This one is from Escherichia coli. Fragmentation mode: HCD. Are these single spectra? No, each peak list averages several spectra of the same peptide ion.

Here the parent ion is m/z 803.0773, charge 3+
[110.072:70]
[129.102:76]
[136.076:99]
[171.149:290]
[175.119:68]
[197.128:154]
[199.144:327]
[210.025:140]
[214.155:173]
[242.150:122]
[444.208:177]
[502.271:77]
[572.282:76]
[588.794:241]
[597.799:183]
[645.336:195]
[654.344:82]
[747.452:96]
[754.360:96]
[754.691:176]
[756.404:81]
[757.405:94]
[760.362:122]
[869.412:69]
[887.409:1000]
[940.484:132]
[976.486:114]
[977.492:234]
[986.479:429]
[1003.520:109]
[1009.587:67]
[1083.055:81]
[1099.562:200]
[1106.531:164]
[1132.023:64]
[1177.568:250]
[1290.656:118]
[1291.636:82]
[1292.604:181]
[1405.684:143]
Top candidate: QLINTVHVDM(+43.99)LIVPLRDEEE [0.60] or something else [0.40]
Identified fragments:
ion	m/z
Imm-H	110.072
VP internal	197.128
a2	214.155
b2	242.150
y7(2+)	444.208
y7	887.409
y8	986.479
b9-NH3	1003.520
y9	1099.562
b10-H2O	1177.568
b11-H2O	1290.656
b11-NH3	1291.636